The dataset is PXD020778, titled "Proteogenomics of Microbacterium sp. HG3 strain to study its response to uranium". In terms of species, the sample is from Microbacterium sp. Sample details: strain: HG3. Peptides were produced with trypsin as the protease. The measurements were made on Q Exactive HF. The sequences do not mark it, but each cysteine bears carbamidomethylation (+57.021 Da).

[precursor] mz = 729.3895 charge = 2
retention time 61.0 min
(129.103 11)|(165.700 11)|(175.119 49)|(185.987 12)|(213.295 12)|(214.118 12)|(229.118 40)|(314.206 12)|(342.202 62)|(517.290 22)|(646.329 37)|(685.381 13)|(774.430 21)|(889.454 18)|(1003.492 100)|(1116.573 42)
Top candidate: LDILNDKEGVWR
Reliability: near certain, 99%
Other possibilities: none close
Error: -2.0 ppm | Cleavages seen: 8 of 11 | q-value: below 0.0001
Peaks accounted for:
  175.119 y1
  229.118 b2
  314.206 a3
  342.202 b3
  517.290 y4
  646.329 y5
  774.430 y6
  889.454 y7
  1003.492 y8
  1116.573 y9